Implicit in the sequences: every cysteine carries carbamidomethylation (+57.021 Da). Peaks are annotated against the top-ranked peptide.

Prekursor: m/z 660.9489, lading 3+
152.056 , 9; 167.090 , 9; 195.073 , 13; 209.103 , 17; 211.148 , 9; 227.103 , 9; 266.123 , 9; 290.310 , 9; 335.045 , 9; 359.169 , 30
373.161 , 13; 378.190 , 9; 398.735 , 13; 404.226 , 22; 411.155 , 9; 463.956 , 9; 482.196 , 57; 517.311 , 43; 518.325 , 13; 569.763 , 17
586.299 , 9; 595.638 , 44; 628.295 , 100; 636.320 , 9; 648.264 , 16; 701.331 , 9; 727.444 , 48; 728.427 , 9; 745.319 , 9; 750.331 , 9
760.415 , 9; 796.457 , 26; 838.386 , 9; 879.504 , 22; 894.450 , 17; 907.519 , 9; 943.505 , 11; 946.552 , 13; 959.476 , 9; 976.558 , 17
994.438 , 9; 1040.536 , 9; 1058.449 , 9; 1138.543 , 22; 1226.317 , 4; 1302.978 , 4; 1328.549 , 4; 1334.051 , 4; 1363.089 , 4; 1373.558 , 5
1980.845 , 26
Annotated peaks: y4 at 404.226, y5 at 517.311, y7 at 727.444, y8 at 894.450, y10 at 1138.543, y10^2 at 569.763, y13^2 at 750.331, b2 at 209.103, b3 at 266.123, b5 at 482.196, y8-H3PO4 at 796.457, y8-H3PO4^2 at 398.735, y9-H3PO4 at 943.505, y10-H3PO4 at 1040.536, y13-H3PO4^2 at 701.331, b7-H3PO4 at 648.264, b8-H3PO4 at 745.319, b8-H3PO4^2 at 373.161, p-H3PO4^3 at 628.295
Suggested sequence: AHGTDPS[Phospho]PPM[Oxidation]S[Phospho]PILGATR
Confidence: secure
Molecular formula: C77H127N23O32P2S
Precursor mass error: +1.8 ppm
Intensity explained: 56%
Observed mass: 1979.825 Da
Stretches of unproven order: A1-H2, T4-D5, P6-P8, P9-M10, P12-I13, G15-R18

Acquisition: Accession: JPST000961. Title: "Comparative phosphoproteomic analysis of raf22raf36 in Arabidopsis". Source organism: Arabidopsis thaliana. Peptides were generated by digestion with trypsin. Data were collected on TripleTOF 5600.